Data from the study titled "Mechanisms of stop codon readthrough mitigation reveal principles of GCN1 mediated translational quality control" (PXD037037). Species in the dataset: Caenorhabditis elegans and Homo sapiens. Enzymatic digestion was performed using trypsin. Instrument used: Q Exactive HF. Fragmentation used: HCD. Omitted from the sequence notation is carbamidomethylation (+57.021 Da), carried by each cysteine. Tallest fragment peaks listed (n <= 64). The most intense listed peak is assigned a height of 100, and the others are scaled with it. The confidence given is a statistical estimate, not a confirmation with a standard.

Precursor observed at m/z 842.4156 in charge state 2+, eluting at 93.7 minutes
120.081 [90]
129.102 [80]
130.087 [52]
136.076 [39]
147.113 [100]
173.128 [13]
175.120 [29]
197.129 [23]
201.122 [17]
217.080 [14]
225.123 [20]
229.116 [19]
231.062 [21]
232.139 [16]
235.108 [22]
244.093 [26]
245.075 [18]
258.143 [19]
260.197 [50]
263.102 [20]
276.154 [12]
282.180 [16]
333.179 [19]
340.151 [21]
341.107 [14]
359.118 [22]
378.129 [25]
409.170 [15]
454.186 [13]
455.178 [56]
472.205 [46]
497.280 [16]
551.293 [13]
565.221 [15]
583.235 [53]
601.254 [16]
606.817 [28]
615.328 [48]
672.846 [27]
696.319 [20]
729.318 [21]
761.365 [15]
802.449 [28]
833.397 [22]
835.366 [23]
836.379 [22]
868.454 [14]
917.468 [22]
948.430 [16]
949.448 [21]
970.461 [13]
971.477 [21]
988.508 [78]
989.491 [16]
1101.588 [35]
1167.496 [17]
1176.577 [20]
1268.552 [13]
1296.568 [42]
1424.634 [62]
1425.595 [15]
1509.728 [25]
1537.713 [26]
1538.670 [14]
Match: (-17.03)-QLDDQIADREEQLK, near certain, 99%
Formula: C70H114N20O28; Calculated monoisotopic mass: 1682.8111 Da; Precursor mass error: +3.3 ppm; Explained intensity: 60%; Cleavages seen: 10 of 13; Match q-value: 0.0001; Source protein: Pinin/SDK/MemA protein domain-containing protein (pnn-1, Q95ZQ5); Position in protein: 280-293; Organism: Caenorhabditis elegans; Neutral mass: 1682.817 Da; Residues whose order the peaks leave open: Q1-L2, R9-E11
Annotation: 147.11 = y1, 129.10 = y1-H2O, 988.51 = y8, 1424.63 = b12, 455.18 = b4, 583.24 = b5, 130.09 = y1-NH3, 260.20 = y2, 615.33 = y10^2, 472.21 = internal LDDQ, 1296.57 = b11, 1101.59 = y9, 606.82 = y10-NH3^2, 802.45 = y6, 672.85 = y11^2, 1537.71 = b13, 244.09 = internal DQ, 197.13 = a2, 359.12 = internal DDQ, 917.47 = y7, 971.48 = y8-NH3, 340.15 = b3, 231.06 = internal DD, 696.32 = b6, 225.12 = b2, 229.12 = internal LD, 201.12 = internal LD-CO, 565.22 = b5-H2O, 551.29 = y9^2